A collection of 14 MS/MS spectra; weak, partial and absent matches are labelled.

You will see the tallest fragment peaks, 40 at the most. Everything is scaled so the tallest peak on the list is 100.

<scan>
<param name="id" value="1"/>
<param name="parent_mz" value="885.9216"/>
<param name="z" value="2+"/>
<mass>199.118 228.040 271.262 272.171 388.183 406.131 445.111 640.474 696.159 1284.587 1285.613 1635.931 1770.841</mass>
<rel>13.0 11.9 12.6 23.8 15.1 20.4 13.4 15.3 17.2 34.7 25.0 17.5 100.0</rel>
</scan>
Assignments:
272.171  y2 +PR
1284.587  y11
388.183  b5
1770.841  precursor
Proposed peptide: GSSGVVHC(+57.02)SQC(+57.02)GALVPR
Probability: 60%

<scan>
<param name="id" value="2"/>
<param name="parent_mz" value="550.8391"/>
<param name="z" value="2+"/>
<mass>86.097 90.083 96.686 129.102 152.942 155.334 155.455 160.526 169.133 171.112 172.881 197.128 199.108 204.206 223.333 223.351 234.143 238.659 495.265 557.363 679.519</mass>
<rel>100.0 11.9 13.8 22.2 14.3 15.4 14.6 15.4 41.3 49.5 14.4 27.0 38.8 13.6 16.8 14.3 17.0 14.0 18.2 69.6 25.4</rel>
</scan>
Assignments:
234.143  y2 +SK
557.363  y5 +PLL
199.108  b2 +TP
129.102  y1-H2O
171.112  a2
169.133  PV-CO internal
197.128  PV internal
86.097  immonium L/I
Proposed peptide: TPVVFPLLSK
Probability: 90%

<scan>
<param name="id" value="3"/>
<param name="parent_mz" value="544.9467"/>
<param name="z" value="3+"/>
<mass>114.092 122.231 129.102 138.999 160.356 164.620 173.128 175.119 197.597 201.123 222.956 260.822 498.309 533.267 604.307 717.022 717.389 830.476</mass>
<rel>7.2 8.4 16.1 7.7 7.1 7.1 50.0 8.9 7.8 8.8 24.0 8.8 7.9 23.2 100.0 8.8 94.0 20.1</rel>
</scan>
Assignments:
175.119  y1 +R
533.267  y4 +QET
604.307  y5 +A
717.389  y6 +I
830.476  y7 +I
201.123  b2 +TV
173.128  a2
Proposed peptide: TVNDEMLIIAQETR
Probability: 90%

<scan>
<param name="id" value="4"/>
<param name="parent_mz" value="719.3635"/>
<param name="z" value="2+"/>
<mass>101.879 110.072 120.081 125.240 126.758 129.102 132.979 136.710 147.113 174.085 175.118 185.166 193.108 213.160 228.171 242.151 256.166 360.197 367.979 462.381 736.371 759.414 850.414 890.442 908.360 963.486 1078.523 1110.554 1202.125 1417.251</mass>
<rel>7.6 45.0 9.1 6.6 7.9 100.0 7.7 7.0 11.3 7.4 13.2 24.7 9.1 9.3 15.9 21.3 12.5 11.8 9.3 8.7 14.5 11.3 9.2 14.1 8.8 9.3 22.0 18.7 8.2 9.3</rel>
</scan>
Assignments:
175.118  y1 +R
759.414  y8
890.442  y9 +M
213.160  b2 +VI
360.197  b3 +M(+15.99)
1078.523  b10
185.166  a2
Proposed peptide: VIM(+15.99)TSMQALSGAGR
Probability: 90%

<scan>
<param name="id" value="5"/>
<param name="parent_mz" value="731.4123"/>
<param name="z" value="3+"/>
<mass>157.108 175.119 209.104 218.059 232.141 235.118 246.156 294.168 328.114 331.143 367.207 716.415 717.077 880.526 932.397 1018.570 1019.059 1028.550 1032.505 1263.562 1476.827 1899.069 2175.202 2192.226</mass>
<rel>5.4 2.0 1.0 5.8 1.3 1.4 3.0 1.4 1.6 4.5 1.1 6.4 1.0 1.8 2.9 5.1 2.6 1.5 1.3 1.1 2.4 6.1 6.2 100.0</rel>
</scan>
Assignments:
175.119  y1 +R
232.141  y2 +G
716.415  y6
1899.069  y18
1018.570  y19^2 +H
294.168  b2 +RH
367.207  b7^2
1476.827  b14
157.108  y1-H2O
1028.550  y9-NH3
2192.226  precursor
Proposed peptide: RHPSAIALSTITLDRITNGR
Probability: 90%

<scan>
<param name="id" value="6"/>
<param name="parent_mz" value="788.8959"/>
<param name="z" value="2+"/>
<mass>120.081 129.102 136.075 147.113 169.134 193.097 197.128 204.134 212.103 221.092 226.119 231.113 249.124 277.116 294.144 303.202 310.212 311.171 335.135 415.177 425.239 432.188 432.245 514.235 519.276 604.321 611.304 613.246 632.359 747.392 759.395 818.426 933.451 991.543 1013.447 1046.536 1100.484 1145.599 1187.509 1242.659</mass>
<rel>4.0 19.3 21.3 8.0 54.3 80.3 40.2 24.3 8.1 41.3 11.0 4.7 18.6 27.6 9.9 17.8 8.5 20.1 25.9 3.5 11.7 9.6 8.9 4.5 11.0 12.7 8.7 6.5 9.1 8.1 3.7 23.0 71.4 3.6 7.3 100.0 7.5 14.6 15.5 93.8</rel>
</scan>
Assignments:
147.113  y1 +K
204.134  y2 +G
303.202  y3 +V
432.245  y4 +E
519.276  y5 +S
632.359  y6 +L
747.392  y7 +D
818.426  y8 +A
933.451  y9 +D
1046.536  y10 +I
1145.599  y11 +V
1242.659  y12 +P
221.092  b2 +GY
335.135  b3 +N
432.188  b4 +P
129.102  y1-H2O
193.097  a2
169.134  PV-CO internal
197.128  PV internal
212.103  NP internal
310.212  PVI internal
311.171  NPV internal
425.239  PVID internal
611.304  PVIDAD internal
136.075  immonium Y
Proposed peptide: GYNPVIDADLSEVGK
Probability: 99%

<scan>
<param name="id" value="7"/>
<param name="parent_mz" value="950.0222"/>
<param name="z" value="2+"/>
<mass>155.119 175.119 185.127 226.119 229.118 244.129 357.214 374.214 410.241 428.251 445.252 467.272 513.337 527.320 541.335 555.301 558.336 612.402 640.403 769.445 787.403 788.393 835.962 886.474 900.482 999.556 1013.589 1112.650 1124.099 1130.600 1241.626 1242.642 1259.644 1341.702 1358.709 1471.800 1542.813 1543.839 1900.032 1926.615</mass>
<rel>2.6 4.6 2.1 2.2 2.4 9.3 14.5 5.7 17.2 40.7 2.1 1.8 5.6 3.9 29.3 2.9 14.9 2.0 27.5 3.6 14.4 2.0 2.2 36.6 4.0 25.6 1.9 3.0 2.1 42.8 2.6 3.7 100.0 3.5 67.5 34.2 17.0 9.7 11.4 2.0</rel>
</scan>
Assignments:
175.119  y1 +R
374.214  y3 +AQ
445.252  y4 +A
558.336  y5 +L
787.403  y7 +ND
886.474  y8 +V
999.556  y9 +I
1130.600  y10 +M
1259.644  y11 +E
1358.709  y12 +V
1471.800  y13 +L
1542.813  y14 +A
835.962  y15^2 +K
229.118  b2 +LD
357.214  b3 +K
428.251  b4 +A
541.335  b5 +L
640.403  b6 +V
769.445  b7 +E
900.482  b8 +M
1112.650  b10 +IV
1341.702  b12 +ND
1241.626  y11-H2O
410.241  b4-H2O
513.337  a5
185.127  AL internal
244.129  DK internal
Proposed peptide: LDKALVEMIVNDLAAQR
Probability: 99%

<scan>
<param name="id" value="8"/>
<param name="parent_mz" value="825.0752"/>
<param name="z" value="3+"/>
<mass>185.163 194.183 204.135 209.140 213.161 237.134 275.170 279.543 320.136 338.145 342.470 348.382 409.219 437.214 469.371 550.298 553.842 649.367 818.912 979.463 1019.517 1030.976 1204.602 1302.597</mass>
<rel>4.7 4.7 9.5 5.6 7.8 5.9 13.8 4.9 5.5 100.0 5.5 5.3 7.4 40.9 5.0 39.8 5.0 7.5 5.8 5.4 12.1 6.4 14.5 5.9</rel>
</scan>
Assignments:
204.135  y2 +GK
275.170  y3 +A
979.463  y8
1204.602  y10 +PK
338.145  b3 +AEH
437.214  b4 +V
550.298  b5 +I
649.367  b6 +V
320.136  b3-H2O
409.219  a4
185.163  VI-CO internal
209.140  HV-CO internal
213.161  VI internal
237.134  HV internal
Proposed peptide: AEHVIVVYDENPKENWFQAGK
Probability: 90%

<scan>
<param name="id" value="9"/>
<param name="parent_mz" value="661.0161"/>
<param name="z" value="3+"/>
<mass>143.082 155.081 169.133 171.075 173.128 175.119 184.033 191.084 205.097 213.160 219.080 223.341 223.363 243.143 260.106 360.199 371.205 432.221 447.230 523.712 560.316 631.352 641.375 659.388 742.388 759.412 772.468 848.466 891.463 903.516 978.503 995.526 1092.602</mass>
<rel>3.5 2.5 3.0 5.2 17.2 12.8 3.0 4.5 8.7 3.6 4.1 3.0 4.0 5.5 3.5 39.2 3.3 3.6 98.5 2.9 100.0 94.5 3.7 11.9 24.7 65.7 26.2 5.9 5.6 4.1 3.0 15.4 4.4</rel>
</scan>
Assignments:
175.119  y1 +R
360.199  y4 +GAG
447.230  y5 +S
631.352  y7 +AL
759.412  y8 +Q
205.097  b2 +FG
432.221  b4 +IN
560.316  b5 +K
659.388  b6 +V
772.468  b7 +I
903.516  b8 +M
742.388  y8-NH3
371.205  y8-H2O^2
641.375  b6-H2O
191.084  SM-CO internal
213.160  VI internal
219.080  SM internal
243.143  NK internal
260.106  MQ internal
Proposed peptide: FGINKVIMTSMQALSGAGR
Probability: 99%

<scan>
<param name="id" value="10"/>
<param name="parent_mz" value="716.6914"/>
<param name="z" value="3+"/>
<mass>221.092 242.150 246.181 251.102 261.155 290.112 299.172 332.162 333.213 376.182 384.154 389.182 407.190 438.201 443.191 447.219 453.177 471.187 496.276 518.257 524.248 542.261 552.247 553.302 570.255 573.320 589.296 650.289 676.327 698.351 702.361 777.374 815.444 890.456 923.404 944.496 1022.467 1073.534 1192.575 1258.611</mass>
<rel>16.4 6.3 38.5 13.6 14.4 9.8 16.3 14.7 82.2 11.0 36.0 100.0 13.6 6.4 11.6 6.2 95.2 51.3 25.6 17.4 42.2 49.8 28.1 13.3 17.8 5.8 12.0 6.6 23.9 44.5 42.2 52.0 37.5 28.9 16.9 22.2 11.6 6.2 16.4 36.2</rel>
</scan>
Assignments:
261.155  y3 +GGK
376.182  y4 +D
447.219  y5 +A
518.257  y6 +A
589.296  y7 +A
676.327  y8 +S
777.374  y9 +T
890.456  y10 +L
702.361  b6
815.444  b7 +I
944.496  b8 +E
1073.534  b9 +E
1258.611  b11 +NA
299.172  NAL internal
Proposed peptide: REVMSVIEENALTSAAADGGK
Probability: 99%

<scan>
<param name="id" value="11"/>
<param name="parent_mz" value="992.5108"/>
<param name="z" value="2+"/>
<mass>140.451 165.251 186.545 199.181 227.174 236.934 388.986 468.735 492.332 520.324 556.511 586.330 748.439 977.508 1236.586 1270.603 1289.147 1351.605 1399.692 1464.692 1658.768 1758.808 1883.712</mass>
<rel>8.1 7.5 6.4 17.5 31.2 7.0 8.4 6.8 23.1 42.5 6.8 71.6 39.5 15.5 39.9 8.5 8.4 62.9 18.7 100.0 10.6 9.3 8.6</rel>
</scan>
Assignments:
586.330  y5
977.508  y8 +VYE
1236.586  y11 +GSD
1351.605  y12 +D
1464.692  y13 +L
1658.768  y15 +GH
227.174  b2 +IL
520.324  b5 +VGH
748.439  b7 +LD
199.181  a2
492.332  a5
Proposed peptide: ILVGHLDGSDVYEPERGK
Probability: 90%

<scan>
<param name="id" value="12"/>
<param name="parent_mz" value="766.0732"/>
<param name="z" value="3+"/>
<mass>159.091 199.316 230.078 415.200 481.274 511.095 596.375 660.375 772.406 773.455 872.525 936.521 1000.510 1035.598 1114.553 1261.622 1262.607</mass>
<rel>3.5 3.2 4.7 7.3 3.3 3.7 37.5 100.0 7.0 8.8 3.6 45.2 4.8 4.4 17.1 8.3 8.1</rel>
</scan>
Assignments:
660.375  y6
773.455  y7 +I
936.521  y8 +Y
1035.598  y9 +V
772.406  b6
1000.510  b8 +ID
1114.553  b9 +N
1261.622  b10 +F
596.375  y6-CH4SO
872.525  y8-CH4SO
230.078  DN internal
415.200  IPGM(+15.99) internal
159.091  immonium W
Proposed peptide: KQWESLIDNFVYIPGM(+15.99)LVK
Probability: 90%

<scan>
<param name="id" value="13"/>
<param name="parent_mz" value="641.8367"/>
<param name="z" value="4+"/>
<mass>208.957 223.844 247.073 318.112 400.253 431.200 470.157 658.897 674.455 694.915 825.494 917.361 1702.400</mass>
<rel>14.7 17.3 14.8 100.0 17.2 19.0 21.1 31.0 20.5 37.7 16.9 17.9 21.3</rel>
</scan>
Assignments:
674.455  y6
658.897  y12^2
247.073  b2 +MD
318.112  b3 +A
431.200  b4 +I
917.361  b8
400.253  y4-H2O
Proposed peptide: MDAIQNDELFASLDDLVKKGTIK
Probability: 90%

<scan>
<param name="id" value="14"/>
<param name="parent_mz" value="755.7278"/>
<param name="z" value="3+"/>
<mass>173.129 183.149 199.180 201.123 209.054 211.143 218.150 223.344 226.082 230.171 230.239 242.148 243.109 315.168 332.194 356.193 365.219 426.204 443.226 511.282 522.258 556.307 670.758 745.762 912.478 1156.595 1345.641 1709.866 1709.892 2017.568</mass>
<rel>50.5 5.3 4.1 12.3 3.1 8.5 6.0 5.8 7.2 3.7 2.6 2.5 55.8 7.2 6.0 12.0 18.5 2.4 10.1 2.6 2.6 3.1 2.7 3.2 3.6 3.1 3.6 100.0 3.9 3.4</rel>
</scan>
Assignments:
218.150  y2 +AK
365.219  y3 +F
1156.595  y11
1709.866  y16
201.123  b2 +SI
315.168  b3 +N
443.226  b4 +Q
556.307  b5 +L
173.129  a2
183.149  LP-CO internal
211.143  LP internal
242.148  QL internal
243.109  NQ internal
356.193  INQ internal
Proposed peptide: SINQLPLVDEGGRYAGMVFAK
Probability: 90%

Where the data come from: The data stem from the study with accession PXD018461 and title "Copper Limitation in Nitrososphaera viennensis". The sample was taken from Nitrososphaera viennensis EN76. Biomass filtered, bead-beating lysis, TRIzol protein extraction, methanol/acetone wash, in-solution Lys-C/trypsin digestion, desalting; 0.5 µg peptides on EASY-Spray C18, label-free DDA HCD on Q Exactive Plus. The enzyme used for digestion was trypsin. The spectra were recorded on Q Exactive Plus. The peak lists were processed by MaxQuant, which moves fragments of known charge to their 1+ m/z.